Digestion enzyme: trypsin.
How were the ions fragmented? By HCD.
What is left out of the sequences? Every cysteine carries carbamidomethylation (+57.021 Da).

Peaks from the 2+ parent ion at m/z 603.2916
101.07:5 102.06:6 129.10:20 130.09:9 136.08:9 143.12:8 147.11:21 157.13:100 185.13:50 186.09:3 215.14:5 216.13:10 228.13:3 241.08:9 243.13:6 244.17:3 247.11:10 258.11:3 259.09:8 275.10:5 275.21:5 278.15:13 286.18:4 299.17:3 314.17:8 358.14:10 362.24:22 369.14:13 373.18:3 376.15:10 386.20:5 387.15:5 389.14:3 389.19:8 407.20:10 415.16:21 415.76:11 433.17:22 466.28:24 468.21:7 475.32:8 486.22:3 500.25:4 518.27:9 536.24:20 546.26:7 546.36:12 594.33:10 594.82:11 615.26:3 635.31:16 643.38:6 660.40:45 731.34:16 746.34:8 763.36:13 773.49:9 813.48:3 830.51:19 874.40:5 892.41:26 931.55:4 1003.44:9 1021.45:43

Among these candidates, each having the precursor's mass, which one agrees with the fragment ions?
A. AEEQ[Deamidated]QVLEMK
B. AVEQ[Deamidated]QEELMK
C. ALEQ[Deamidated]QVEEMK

It's C: ALEQ[Deamidated]QVEEMK. The b and y ions that match come to 3 for A, 2 for B and 10 for C.

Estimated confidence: confident
Explained peaks:
ion	m/z
imm Q	101.07
imm E	102.06
y1-H2O	129.10
y1-NH3	130.09
y1	147.11
a2	157.13
b2	185.13
int(LE-CO)	215.14
int(QV)	228.13
int(EQ[Deamidated]-H2O)	241.08
int(LE)	243.13
int(Q[Deamidated]Q)	258.11
int(EQ[Deamidated])	259.09
y2	278.15
a3	286.18
b3	314.17
int(EQ[Deamidated]Q-H2O)	369.14
y6-H2O++	373.18
int(EQ[Deamidated]Q)	387.15
y3-H2O	389.19
y3	407.20
int(EQ[Deamidated]QV)	486.22
y4	536.24
y5	635.31
y6-NH3	746.34
y6	763.36
y7-H2O	874.40
y7	892.41
y8-H2O	1003.44
y8	1021.45